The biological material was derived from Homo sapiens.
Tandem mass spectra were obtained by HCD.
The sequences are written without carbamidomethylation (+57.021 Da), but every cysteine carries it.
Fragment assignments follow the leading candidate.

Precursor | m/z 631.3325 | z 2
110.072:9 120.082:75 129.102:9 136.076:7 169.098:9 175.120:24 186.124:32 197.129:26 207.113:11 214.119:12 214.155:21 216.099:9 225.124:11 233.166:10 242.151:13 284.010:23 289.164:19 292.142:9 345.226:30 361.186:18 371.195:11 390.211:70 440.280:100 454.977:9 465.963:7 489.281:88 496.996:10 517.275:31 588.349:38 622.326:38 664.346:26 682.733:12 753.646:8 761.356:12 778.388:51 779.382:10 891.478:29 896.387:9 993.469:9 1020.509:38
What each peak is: {"120.082": "imm(F)", "778.388": "y7", "622.326": "parent-H2O++", "1020.509": "y9", "517.275": "y5", "345.226": "y3", "891.478": "y8", "664.346": "y6", "175.120": "y1", "214.155": "a2", "242.151": "b2", "761.356": "y7-NH3", "371.195": "b3", "225.124": "b2-NH3"}
Candidate peptides:
  QLEINFGDLGR (99%)
Modifications: none
Molecular formula: C55H88N16O18
Error: +3.3 ppm
Bond coverage: 7 of 10
Species: Homo sapiens
Precursor neutral mass: 1260.650 Da